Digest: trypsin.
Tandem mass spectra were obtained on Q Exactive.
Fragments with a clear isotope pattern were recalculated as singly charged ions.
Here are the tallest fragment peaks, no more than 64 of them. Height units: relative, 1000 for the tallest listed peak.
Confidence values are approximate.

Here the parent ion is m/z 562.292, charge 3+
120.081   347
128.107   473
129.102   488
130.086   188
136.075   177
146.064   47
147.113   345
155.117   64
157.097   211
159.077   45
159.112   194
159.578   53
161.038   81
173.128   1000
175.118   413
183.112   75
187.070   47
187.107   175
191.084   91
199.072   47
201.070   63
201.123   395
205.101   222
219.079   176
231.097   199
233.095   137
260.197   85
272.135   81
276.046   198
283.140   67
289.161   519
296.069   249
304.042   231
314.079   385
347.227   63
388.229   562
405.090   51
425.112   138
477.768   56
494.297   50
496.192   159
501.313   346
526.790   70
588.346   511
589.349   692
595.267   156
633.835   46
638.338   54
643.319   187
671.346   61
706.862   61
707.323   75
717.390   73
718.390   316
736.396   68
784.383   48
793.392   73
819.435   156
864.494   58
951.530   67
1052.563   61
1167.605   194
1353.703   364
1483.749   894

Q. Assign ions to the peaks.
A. 147.113 (y1), 260.197 (y2), 347.227 (y3), 494.297 (y4), 736.396 (y6), 864.494 (y7), 951.530 (y8), 1052.563 (y9), 526.790 (y9²⁺), 1167.605 (y10), 633.835 (y11²⁺), 1353.703 (y12), 793.392 (y14²⁺), 201.123 (b2), 129.102 (y1-H2O), 130.086 (y1-NH3), 718.390 (y6-H2O), 784.383 (y14-H2O²⁺), 183.112 (b2-H2O), 173.128 (a2), 120.081 (F immonium)

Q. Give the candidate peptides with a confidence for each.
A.
#1 VTMSVDTSKNQFSLK	99%